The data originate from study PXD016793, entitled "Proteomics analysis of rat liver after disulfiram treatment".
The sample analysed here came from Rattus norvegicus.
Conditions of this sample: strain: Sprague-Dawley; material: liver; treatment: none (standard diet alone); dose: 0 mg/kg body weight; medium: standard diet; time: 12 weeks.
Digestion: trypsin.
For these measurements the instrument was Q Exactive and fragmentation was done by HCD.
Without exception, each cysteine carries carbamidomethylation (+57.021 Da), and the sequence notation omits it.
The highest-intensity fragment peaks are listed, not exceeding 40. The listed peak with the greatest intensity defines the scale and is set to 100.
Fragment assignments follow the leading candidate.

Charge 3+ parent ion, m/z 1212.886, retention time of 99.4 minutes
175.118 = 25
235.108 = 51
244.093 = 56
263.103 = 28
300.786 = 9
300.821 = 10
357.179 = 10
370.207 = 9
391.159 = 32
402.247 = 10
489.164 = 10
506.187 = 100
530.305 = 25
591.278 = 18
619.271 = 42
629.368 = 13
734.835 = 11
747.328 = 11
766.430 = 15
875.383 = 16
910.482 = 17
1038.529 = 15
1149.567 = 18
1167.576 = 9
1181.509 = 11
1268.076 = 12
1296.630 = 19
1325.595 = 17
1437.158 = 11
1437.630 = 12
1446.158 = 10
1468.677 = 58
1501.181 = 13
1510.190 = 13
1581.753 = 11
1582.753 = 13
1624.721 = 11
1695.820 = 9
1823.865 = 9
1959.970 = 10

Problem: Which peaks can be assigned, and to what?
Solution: 175.118 y1 +R | 402.247 y3 +NL | 530.305 y4 +Q | 629.368 y5 +V | 766.430 y6 +H | 910.482 y8 +GS | 1038.529 y9 +Q | 1167.576 y10 +E | 1296.630 y11 +E | 1468.677 y13 +GD | 734.835 y13++ | 1581.753 y14 +I | 1959.970 y17 +HQL | 263.103 b2 +DF | 391.159 b3 +Q | 506.187 b4 +D | 619.271 b5 +I | 747.328 b6 +Q | 875.383 b7 +Q | 1149.567 y10-H2O | 1437.158 y25-NH3++ | 1501.181 y26-NH3++ | 489.164 b4-NH3 | 235.108 a2 | 591.278 a5 | 244.093 int. QD | 370.207 int. IQQ | 1582.753 y14 13C

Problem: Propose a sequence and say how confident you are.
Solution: DFQDIQQLDSEENDHQLIGDEEQGSHVQNLR
How sure: secure
Not ruled out: none

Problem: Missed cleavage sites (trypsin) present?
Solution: The peptide contains none.

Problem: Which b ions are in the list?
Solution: b2, b3, b4, b5, b6 and b7.

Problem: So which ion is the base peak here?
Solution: m/z 506.187 is labelled b4, which refers to the first 4 residues (DFQD), charge 1+.